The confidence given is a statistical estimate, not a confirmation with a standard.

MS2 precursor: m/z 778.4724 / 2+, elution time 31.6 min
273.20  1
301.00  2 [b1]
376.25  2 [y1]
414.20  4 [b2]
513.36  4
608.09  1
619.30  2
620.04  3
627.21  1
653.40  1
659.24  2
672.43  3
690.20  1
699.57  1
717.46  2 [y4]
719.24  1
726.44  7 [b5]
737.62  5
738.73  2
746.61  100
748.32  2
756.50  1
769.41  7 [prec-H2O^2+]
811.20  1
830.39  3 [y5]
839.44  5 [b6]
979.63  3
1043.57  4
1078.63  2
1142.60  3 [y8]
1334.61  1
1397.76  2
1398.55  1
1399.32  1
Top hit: [TMT6plex]-AIVNVIGM[Oxidation]HK[TMT6plex]
Confidence: 99%
Calculated mass: 1554.9322 Da
Matched intensity: 19%
Bond coverage: 5 of 9
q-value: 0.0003
Source protein: Splicing factor 3B subunit 1 (SF3B1, O75533)
Location: 999-1008
Protein's organism: Homo sapiens
Precursor neutral mass: 1554.930 Da
Order not fixed by the main ion series: V3-V5, G7-H9

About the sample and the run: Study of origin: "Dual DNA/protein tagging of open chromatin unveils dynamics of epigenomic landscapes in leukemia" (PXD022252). The biological material was derived from Homo sapiens. Experimental condition: material: nuclear lysate; extract: streptavidin enrichment of biotin-tagged chromatin proteins. The peptides come from proteins digested with trypsin. Recorded with CID fragmentation (instrument: LTQ Orbitrap). The fragment scans are low resolution (about ±0.5 m/z).